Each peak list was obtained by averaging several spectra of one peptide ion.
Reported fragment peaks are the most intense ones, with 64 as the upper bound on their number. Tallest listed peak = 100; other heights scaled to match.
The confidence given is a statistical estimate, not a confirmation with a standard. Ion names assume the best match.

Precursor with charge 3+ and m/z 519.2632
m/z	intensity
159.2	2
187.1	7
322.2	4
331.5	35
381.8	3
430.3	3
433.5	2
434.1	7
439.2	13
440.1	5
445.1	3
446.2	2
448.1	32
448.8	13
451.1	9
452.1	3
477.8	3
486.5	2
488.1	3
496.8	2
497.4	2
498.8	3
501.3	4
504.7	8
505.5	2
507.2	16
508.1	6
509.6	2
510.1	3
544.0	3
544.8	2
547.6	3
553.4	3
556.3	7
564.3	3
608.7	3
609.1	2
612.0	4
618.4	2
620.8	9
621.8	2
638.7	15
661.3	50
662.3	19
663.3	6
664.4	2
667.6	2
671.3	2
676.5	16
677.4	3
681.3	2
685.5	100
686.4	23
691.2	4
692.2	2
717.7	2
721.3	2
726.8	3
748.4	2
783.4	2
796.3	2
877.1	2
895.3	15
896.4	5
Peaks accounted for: 322.2 y2 +FR, 451.1 y3 +E, 564.3 y4 +I, 661.3 y5 +P, 381.8 y6(2+) +T, 507.2 y8(2+) +HL, 556.3 y9(2+) +V, 620.8 y10(2+) +E, 685.5 y11(2+) +E, 187.1 b2 +GE, 445.1 b4 +EE, 895.3 b8, 448.1 b8(2+), 496.8 b9(2+) +P, 553.4 b10(2+) +I, 434.1 y3-NH3, 676.5 y11-H2O(2+), 439.2 b8-H2O(2+), 452.1 y3+i, 662.3 y5+i, 896.4 b8+i
Possible sequences:
  GEEEVHLTPIEFR (very strong)
Formula: C69H106N18O23
Bonds covered: 9 of 12
Protein: KDP operon transcriptional regulatory protein KdpE (kdpE, P21866)
Position in protein: 146-158
Taxon: Escherichia coli
Order not shown by the fragments: G1-E2, H6-L7, F12-R13

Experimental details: The specimen is from Escherichia coli. Fragmentation | CID. Expect fragment mass errors of up to 0.5 m/z.